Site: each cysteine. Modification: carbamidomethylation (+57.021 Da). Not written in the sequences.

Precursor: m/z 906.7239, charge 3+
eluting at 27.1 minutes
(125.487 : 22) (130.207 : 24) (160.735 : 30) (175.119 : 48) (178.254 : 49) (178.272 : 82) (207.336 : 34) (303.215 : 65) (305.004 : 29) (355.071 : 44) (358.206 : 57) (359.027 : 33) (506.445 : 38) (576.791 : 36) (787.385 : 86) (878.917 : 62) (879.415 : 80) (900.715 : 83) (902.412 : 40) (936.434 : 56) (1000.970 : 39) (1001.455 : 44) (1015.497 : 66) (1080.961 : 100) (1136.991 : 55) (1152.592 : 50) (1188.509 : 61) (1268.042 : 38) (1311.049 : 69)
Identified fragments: 175.119 is y1 | 303.215 is y2 | 787.385 is y6 | 902.412 is y7 | 1015.497 is y8 | 576.791 is y9++ | 878.917 is y16++ | 936.434 is y17++ | 1080.961 is y19++ | 1188.509 is y21++ | 1311.049 is y24++ | 900.715 is precursor-H2O+++ | 879.415 is y16++ isotope
Candidate: PSGTSQCEDGSAGGFQHLDMHSEKR
How sure: very likely
PTMs: only the fixed ones; Formula: C109H168N36O42S2; Monoisotopic mass: 2717.1558 Da; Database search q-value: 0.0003; Precursor neutral mass: 2717.150 Da

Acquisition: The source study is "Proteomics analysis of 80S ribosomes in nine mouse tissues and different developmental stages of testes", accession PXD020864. The sample derives from Mus musculus. Experimental condition: material: liver; time: adult; extract: 80S ribosome (monosome) proteins. The peptides come from proteins digested with trypsin. Instrument: Orbitrap Fusion Lumos (fragmentation by HCD).